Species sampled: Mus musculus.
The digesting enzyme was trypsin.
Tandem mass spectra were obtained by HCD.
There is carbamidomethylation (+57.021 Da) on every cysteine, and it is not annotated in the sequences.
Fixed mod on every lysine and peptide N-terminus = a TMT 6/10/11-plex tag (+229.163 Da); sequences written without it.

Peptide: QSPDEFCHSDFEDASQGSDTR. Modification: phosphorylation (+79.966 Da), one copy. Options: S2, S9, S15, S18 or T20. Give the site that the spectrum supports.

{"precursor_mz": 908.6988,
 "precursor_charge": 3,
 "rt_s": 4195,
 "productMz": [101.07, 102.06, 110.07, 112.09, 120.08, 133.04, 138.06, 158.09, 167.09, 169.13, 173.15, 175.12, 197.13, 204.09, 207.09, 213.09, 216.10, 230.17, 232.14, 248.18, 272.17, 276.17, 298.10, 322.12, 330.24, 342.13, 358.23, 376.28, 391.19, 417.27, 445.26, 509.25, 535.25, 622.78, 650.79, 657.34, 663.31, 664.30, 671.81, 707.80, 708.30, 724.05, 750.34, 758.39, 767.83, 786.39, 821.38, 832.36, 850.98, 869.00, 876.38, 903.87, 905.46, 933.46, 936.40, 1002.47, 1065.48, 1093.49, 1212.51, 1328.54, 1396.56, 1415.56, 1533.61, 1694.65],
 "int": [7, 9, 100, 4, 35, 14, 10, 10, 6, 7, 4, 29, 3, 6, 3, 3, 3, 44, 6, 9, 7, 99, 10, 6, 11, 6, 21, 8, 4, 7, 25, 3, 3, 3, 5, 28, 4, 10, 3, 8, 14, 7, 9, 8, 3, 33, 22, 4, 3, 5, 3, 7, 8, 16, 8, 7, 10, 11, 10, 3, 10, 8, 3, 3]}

A modification at S9 accounts for y7 at 750.34, y8 at 821.38 and y9 at 936.40, whereas one at S15 does not. S9 accounts for b2 at 445.26, b4 at 657.34 and b5 at 786.39, which S2 cannot do. The site that agrees with y7 at 750.34, y8 at 821.38 and y9 at 936.40 is S9 and not S18. The site is S9, that is, QSPDEFCHS[+79.9663]DFEDASQGSDTR.

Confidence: almost certain, 99%
Interpreted peaks:
* 175.12 = y1
* 276.17 = y2
* 391.19 = y3
* 535.25 = y5
* 663.31 = y6
* 750.34 = y7
* 821.38 = y8
* 936.40 = y9
* 1212.51 = y11
* 358.23 = b1
* 445.26 = b2
* 657.34 = b4
* 786.39 = b5
* 933.46 = b6
* 1093.49 = b7
* 158.09 = y1-NH3
* 1396.56 = y13-H3PO4
* 1533.61 = y14-H3PO4
* 707.80 = b10-H3PO4^2
* 330.24 = a1
* 417.27 = a2
* 758.39 = a5
* 905.46 = a6
* 213.09 = int PD
* 216.10 = int SQ
* 298.10 = int CH
* 342.13 = int PDE
* 101.07 = immonium Q
* 102.06 = immonium E
* 110.07 = immonium H
* 112.09 = immonium R-NH3
* 120.08 = immonium F
* 133.04 = immonium C(cam)
* 230.17 = cleaved tag